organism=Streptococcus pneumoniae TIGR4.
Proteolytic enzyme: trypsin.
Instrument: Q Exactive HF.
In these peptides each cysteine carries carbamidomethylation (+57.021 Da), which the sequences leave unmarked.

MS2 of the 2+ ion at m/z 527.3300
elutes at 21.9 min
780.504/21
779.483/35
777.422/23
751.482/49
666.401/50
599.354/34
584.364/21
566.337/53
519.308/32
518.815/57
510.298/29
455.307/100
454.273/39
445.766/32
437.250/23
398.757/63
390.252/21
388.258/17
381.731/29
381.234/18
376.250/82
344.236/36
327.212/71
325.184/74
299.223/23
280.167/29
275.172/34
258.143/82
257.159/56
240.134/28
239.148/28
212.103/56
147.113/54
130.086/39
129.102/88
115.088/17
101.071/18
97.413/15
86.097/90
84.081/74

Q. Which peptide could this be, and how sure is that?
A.
* RAVKPNLQK	firm, 99%

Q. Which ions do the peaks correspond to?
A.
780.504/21 [none]
779.483/35 [b7]
777.422/23 [none]
751.482/49 [none]
666.401/50 [b6]
599.354/34 [y5]
584.364/21 [none]
566.337/53 [none]
519.308/32 [none]
518.815/57 [p-NH3²⁺]
510.298/29 [none]
455.307/100 [b4]
454.273/39 [b8²⁺]
445.766/32 [b8-NH3²⁺]
437.250/23 [none]
398.757/63 [none]
390.252/21 [b7²⁺]
388.258/17 [y3]
381.731/29 [b7-NH3²⁺]
381.234/18 [none]
376.250/82 [none]
344.236/36 [none]
327.212/71 [b3]
325.184/74 [internal PNL]
299.223/23 [a3]
280.167/29 [none]
275.172/34 [y2]
258.143/82 [y2-NH3]
257.159/56 [y2-H2O]
240.134/28 [none]
239.148/28 [none]
212.103/56 [internal PN]
147.113/54 [y1]
130.086/39 [y1-NH3]
129.102/88 [y1-H2O]
115.088/17 [none]
101.071/18 [immonium Q]
97.413/15 [none]
86.097/90 [immonium L/I]
84.081/74 [immonium K-NH3]